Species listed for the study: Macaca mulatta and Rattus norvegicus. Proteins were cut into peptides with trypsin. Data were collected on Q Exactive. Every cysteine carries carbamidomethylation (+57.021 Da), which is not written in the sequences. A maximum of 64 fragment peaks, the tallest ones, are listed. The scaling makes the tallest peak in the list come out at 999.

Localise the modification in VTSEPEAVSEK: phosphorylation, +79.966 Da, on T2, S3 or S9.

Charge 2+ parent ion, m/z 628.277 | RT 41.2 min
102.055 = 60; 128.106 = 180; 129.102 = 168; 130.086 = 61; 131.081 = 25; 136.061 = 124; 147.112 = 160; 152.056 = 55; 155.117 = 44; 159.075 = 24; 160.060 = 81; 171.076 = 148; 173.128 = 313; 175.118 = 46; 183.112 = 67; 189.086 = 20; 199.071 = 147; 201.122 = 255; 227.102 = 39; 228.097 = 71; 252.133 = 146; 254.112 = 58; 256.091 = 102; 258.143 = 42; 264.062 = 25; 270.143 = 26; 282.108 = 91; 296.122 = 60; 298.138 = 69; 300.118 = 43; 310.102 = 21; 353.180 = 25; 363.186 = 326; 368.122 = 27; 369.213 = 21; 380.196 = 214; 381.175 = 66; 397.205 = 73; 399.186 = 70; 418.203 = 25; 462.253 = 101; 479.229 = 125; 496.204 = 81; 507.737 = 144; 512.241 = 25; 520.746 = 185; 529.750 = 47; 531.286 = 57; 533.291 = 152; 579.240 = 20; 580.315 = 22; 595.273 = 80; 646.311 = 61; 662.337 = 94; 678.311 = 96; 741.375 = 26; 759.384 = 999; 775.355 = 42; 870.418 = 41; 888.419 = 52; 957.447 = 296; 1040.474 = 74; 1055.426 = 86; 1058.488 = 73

Localization to S3 is in line with b2 at 201.122 and y9 at 1055.426; localization to T2 is not. The assignment to S3 agrees with y3 at 363.186, y7(2+) at 380.196 and y7 at 759.384, while the assignment to S9 does not. The residue carrying it is S3: VTS[+79.9663]EPEAVSEK.

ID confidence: near certain
Peak assignments: 147.112 [y1], 363.186 [y3], 462.253 [y4], 533.291 [y5], 662.337 [y6], 759.384 [y7], 380.196 [y7(2+)], 888.419 [y8], 1055.426 [y9], 201.122 [b2], 368.122 [b3], 129.102 [y1-H2O], 130.086 [y1-NH3], 258.143 [y2-H2O], 741.375 [y7-H2O], 870.418 [y8-H2O], 957.447 [y9-H3PO4], 479.229 [y9-H3PO4(2+)], 1058.488 [y10-H3PO4], 529.750 [y10-H3PO4(2+)], 183.112 [b2-H2O], 270.143 [b3-H3PO4], 399.186 [b4-H3PO4], 173.128 [a2], 227.102 [internal EP], 298.138 [internal PEA], 397.205 [internal PEAV], 102.055 [Imm-E]